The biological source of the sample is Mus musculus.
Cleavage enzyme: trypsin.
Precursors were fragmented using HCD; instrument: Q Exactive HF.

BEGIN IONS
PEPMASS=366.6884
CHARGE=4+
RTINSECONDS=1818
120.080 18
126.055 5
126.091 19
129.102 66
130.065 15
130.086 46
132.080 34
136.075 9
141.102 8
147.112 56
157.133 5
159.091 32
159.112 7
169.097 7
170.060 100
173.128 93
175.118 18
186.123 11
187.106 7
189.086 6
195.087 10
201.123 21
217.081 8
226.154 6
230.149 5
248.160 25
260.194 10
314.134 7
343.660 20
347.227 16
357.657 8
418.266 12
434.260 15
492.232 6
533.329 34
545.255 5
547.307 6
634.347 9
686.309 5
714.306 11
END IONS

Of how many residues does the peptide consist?
Residues: 13.

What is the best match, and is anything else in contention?
1) WNVHGHVSEASIK: almost certain, 99%

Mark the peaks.
- 147.112: y1
- 260.194: y2
- 347.227: y3
- 418.266: y4
- 547.307: y5
- 634.347: y6
- 129.102: y1-H2O
- 130.086: y1-NH3
- 201.123: y4-NH3++
- 714.306: b6-NH3
- 357.657: b6-NH3++
- 159.091: imm. W

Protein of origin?
Gamma-tubulin complex component 6 (Tubgcp6, G5E8P0), residues 1146 to 1158.